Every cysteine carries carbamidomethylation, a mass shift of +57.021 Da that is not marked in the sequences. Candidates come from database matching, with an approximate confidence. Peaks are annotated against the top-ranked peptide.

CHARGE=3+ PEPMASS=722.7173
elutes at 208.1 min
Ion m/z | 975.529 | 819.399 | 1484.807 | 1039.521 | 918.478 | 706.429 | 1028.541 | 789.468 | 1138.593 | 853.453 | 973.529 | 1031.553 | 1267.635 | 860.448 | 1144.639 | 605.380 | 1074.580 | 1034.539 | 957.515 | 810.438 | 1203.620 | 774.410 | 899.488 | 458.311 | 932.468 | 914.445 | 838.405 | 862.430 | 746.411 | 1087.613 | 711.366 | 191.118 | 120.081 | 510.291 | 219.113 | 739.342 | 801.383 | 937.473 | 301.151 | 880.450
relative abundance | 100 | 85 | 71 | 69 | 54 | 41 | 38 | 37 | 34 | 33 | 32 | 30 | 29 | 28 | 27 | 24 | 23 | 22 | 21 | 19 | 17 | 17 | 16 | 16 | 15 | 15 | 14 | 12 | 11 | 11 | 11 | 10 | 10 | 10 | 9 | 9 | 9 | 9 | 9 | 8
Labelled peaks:
y4 458.311
y5 605.380
y6 706.429
y7 853.453
y9 1039.521
y10 1138.593
y11 1267.635
b2 219.113
b9 899.488
b10 1028.541
y7-CH4SO 789.468
y9-CH4SO 975.529
y14-CH4SO 1484.807
b6-NH3++ 301.151
a2 191.118
internal-PAIEV 510.291
F immonium 120.081
Top candidate: AFVDGKPAIEVGEM[+15.9949]TFALVR
Est. probability: 90%
Modifications: oxidation on M14 | Chemical formula: C98H156N24O29S | Precursor mass error: +5.1 ppm | Taxon: Toxoplasma gondii | Observed mass: 2165.130 Da | Residues the ladder does not order: A1-F2, V3-I9, G12-E13, A17-R20

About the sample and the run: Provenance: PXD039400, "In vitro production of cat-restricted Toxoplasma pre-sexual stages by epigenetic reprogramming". Organisms in this study: Homo sapiens and Toxoplasma gondii RH. The study tests whether the transcription factors AP2XII-1 and AP2XI-2 repress merozoite genes in Toxoplasma tachyzoites. Human fibroblasts were infected with an RH strain in which both factors carry auxin-inducible degrons. The cells were treated with indole-3-acetic acid for 24, 32 or 48 h or mock-treated, and whole-proteome changes were measured in three biological replicates per condition. Conditions of this sample: strain: RH AP2XII-1 mAID / AP2XI-2 mAID; material: infected human foreskin fibroblast cells; genotype: AP2XII-1 and AP2XI-2 conditional double knockdown (auxin-inducible degron); treatment: indole-3-acetic acid (AP2 depletion); time: 48 h; medium: DMEM with 10% fetal bovine serum. Digestion was done with trypsin. MS/MS acquired on Q Exactive HF.